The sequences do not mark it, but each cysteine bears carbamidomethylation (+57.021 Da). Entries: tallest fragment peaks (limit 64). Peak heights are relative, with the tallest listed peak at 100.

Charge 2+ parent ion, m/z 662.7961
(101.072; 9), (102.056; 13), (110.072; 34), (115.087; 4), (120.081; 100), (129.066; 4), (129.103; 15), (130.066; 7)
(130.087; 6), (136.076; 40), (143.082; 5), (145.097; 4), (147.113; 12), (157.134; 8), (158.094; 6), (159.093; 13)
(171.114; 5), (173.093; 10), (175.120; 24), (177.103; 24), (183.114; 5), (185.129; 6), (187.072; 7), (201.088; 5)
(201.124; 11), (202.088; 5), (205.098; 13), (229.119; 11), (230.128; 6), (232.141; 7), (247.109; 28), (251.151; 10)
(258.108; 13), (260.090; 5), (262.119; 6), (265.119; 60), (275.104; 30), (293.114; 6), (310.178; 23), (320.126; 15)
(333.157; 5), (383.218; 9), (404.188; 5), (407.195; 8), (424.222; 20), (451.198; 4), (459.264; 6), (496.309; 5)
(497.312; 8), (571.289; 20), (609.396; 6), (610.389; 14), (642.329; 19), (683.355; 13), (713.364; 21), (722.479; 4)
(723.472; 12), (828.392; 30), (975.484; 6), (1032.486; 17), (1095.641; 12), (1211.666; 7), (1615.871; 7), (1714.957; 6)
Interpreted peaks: [(147.113, "y1+"), (310.178, "y2+"), (424.222, "y3+"), (571.289, "y4+"), (642.329, "y5+"), (713.364, "y6+"), (828.392, "y7+"), (1032.486, "y9+"), (293.114, "b2+"), (129.103, "y1-H2O+"), (130.087, "y1-NH3+"), (407.195, "y3-NH3+"), (275.104, "b2-H2O+"), (102.056, "a1+"), (265.119, "a2+"), (115.087, "internal AA-CO"), (143.082, "internal AA"), (177.103, "internal GF-CO"), (187.072, "internal DA"), (205.098, "internal GF"), (258.108, "internal DAA"), (262.119, "internal FN"), (320.126, "internal GFD"), (333.157, "internal AFN"), (120.081, "imm F"), (136.076, "imm Y")]
Likeliest peptide: EYGFDAAFNYK 99%
Error: +0.4 ppm
Protein match: NADP-dependent oxidoreductase YfmJ (yfmJ3, A0ABY3Z913)
Protein's organism: Streptomyces rimosus

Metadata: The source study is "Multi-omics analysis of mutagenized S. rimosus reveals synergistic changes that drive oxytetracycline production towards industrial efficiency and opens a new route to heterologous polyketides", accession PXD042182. Taxon: Streptomyces rimosus subsp. rimosus. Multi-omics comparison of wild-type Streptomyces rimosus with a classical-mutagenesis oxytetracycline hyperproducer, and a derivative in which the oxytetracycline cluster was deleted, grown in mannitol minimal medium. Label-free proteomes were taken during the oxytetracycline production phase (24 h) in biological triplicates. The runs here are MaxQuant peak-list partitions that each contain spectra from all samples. Sample conditions: material: cells. Proteins were subjected to digestion with trypsin. MS instrument: Q Exactive HF. The software merged each recognised isotope cluster into one peak at charge 1.